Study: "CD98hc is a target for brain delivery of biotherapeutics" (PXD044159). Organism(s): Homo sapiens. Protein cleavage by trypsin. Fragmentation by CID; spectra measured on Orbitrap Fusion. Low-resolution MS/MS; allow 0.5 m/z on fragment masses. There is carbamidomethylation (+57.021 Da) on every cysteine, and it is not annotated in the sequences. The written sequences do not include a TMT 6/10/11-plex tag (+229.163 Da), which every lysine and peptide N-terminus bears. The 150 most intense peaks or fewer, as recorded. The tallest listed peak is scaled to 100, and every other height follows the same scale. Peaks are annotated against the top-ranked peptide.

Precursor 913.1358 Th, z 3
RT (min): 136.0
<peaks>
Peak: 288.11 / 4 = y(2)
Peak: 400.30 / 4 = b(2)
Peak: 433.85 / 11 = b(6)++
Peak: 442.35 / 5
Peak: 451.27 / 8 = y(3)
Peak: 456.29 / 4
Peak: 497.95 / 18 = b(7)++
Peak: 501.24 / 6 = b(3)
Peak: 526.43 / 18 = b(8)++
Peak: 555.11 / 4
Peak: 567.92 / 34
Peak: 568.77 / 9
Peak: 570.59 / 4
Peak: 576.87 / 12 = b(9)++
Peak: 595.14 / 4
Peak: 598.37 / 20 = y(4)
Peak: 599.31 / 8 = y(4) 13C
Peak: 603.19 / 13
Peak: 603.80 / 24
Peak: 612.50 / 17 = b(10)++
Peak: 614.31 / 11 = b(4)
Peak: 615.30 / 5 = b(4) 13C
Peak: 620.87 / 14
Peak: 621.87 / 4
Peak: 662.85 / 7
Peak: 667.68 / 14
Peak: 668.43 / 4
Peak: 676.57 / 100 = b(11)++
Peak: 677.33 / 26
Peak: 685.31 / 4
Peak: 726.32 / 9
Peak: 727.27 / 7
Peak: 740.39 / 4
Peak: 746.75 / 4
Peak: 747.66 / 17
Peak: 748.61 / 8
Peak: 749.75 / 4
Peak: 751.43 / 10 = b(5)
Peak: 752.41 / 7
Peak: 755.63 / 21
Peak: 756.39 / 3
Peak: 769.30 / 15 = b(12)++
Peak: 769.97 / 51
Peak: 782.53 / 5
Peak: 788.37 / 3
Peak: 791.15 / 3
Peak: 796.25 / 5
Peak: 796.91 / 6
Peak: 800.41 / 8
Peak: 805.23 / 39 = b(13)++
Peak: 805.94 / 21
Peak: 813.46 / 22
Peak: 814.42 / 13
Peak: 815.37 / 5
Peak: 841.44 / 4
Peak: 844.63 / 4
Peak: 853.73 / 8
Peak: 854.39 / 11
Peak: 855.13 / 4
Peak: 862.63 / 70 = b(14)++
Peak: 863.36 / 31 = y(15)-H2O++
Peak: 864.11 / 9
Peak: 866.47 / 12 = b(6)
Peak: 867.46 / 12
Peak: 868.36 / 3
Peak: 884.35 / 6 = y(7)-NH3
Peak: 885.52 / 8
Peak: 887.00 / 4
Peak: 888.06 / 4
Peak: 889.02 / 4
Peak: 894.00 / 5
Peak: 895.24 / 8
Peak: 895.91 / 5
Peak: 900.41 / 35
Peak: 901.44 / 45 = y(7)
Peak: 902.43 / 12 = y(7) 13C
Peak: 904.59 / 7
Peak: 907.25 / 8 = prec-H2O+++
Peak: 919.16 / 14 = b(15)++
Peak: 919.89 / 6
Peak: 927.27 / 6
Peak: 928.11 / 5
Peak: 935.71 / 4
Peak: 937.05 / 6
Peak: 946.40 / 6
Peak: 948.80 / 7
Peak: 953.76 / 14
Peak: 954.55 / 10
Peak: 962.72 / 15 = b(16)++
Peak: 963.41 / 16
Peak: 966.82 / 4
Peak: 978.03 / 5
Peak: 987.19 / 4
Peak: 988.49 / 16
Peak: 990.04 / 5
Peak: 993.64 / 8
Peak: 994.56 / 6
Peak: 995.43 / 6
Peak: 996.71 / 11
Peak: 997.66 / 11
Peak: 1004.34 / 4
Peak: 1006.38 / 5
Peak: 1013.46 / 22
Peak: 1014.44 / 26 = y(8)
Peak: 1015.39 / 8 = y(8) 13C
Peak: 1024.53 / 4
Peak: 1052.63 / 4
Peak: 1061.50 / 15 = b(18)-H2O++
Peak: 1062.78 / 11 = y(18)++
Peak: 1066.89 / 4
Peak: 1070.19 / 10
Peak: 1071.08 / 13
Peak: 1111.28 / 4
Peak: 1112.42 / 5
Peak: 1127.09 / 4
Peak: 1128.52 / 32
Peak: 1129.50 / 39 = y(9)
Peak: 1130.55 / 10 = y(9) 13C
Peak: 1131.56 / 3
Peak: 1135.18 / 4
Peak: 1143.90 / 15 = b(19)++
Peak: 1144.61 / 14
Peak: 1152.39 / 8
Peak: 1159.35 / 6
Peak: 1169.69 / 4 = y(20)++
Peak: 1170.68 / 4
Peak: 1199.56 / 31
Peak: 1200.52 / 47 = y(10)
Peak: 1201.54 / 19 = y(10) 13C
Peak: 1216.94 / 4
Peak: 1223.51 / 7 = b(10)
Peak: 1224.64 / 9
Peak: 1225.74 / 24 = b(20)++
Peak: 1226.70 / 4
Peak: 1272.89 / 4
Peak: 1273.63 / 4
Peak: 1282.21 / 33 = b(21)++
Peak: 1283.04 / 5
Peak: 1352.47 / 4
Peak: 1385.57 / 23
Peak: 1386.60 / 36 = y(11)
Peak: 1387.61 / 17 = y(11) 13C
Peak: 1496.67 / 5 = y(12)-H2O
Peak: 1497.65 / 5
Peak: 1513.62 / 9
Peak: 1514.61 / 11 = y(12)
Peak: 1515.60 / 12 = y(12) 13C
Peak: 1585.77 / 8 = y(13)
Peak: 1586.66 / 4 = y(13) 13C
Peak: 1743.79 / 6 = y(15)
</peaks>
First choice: AVTLHDQGTAQWADLSSQ(deam)FYLR
Conf.: moderate, 80%
Also possible: AVTLHDQGTAQ(deam)WADLSSQFYLR [very weak, 5%]
Protein match: Ubiquitin-like modifier-activating enzyme 1 (UBA1, P22314); Position in protein: 98-119